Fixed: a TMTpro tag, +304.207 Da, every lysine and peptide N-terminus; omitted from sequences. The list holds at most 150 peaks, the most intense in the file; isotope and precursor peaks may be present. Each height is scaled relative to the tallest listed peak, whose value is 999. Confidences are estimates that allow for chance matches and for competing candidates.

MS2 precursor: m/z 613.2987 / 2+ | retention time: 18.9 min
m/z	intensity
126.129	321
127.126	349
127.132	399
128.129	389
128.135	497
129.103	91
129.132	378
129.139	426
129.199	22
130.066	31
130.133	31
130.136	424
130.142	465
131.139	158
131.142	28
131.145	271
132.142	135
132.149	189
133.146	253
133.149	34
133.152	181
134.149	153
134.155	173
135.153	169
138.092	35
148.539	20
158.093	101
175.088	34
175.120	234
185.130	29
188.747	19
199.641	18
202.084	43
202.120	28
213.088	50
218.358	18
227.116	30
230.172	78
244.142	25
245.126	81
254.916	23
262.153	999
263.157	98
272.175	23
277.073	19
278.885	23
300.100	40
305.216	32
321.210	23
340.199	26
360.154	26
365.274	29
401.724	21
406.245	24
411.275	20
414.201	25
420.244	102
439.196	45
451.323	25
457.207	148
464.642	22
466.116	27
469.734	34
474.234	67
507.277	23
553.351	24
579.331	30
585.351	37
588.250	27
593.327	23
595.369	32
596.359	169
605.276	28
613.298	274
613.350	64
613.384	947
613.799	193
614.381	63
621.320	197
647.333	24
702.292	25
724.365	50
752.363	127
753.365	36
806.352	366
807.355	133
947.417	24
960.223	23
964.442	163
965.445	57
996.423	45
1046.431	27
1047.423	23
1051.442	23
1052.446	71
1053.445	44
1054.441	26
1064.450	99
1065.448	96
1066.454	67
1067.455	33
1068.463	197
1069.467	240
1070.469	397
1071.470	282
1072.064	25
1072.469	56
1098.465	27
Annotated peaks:
- 175.120: y1
- 262.153: y2
- 474.234: y4
- 605.276: y5
- 806.352: y7
- 420.244: b1
- 507.277: b2
- 621.320: b3
- 752.363: b4
- 964.442: b6
- 158.093: y1-NH3
- 244.142: y2-H2O
- 245.126: y2-NH3
- 360.154: y3-NH3
- 457.207: y4-NH3
- 588.250: y5-NH3
- 702.292: y6-NH3
- 947.417: b6-NH3
- 593.327: a3
- 724.365: a4
- 613.298: p++
- 202.084: internal SN
- 213.088: internal PD
- 305.216: cleaved tag
- 126.129: reporter
- 127.126: reporter
- 127.132: reporter
- 128.129: reporter
- 128.135: reporter
- 129.132: reporter
- 129.139: reporter
- 130.133: reporter
- 130.136: reporter
- 130.142: reporter
- 131.139: reporter
- 131.142: reporter
- 131.145: reporter
- 132.142: reporter
- 132.149: reporter
- 133.146: reporter
- 133.149: reporter
- 133.152: reporter
- 134.149: reporter
- 134.155: reporter
- 135.153: reporter
- 263.157: y2 isotope
- 613.799: p++ isotope
- 753.365: b4 isotope
- 807.355: y7 isotope
- 965.445: b6 isotope
Putative IDs:
1. DSNMPDSR 0.98
Modified residues: only the fixed ones; Theoretical neutral mass: 1224.5729 Da; Cleavages seen: 6 of 7; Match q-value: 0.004; From protein: Long-chain-fatty-acid--CoA ligase ACSBG1 (Acsbg1, Q99PU5); Taxon: Mus musculus; Measured neutral mass: 1224.583 Da; Order not fixed by the main ion series: P5-D6

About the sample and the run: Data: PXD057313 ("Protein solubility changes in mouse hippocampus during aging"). The sample comes from Mus musculus. Sample conditions: run type: fraction series; material: hippocampus; fraction: 10. For digestion, trypsin was used. Recorded with HCD fragmentation (instrument: Orbitrap Exploris 480).